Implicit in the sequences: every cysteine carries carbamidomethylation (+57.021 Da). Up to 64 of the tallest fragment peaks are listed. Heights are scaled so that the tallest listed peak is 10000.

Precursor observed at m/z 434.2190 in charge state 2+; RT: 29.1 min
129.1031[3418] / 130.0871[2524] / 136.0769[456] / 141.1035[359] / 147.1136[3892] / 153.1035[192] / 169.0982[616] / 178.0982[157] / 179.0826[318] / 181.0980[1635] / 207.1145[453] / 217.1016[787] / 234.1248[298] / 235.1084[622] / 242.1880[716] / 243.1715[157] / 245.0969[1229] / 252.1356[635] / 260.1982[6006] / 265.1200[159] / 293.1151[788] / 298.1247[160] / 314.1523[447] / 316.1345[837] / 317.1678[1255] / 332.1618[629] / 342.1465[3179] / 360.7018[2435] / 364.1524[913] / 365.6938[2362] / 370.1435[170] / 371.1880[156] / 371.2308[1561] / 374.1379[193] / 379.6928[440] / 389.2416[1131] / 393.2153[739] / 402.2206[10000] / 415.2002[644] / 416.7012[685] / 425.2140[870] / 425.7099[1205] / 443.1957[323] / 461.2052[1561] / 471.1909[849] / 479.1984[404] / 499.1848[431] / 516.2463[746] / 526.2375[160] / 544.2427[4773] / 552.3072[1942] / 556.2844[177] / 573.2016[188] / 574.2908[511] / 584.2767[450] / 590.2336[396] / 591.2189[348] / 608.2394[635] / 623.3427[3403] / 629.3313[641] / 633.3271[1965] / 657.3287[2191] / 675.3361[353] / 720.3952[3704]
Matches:
* M[+15.9949]PAYELK 0.99
Modified residues: oxidation on M1
Monoisotopic mass: 866.4208 Da
Mass error: +3.1 ppm
From protein: PIH1 domain-containing protein 2 (PIH1D2, Q8WWB5)
Organism: Homo sapiens
Measured neutral mass: 866.423 Da
Annotated peaks: 129.10 (y1-H2O) | 130.09 (y1-NH3) | 136.08 (Y immonium) | 141.10 (PA-CO internal) | 147.11 (y1) | 169.10 (PA internal) | 181.10 (b2-CH4SO) | 207.11 (AY-CO internal) | 217.10 (a2) | 235.11 (AY internal) | 242.19 (y2-H2O) | 243.17 (y2-NH3) | 245.10 (b2) | 252.14 (b3-CH4SO) | 260.20 (y2) | 265.12 (YE-CO internal) | 293.12 (YE internal) | 298.12 (b3-H2O) | 316.13 (b3) | 332.16 (PAY internal) | 360.70 (y6++) | 364.15 (AYE internal) | 371.23 (y3-H2O) | 389.24 (y3) | 402.22 (precursor-CH4SO++) | 415.20 (b4-CH4SO) | 425.21 (precursor-H2O++) | 425.71 (precursor-NH3++) | 461.21 (PAYE internal) | 479.20 (b4) | 544.24 (b5-CH4SO) | 552.31 (y4) | 574.29 (PAYEL internal) | 590.23 (b5-H2O) | 608.24 (b5) | 623.34 (y5) | 657.33 (b6-CH4SO) | 720.40 (y6)

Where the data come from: Source organism: Homo sapiens. The proteins were cleaved with trypsin. Fragmentation mode: HCD.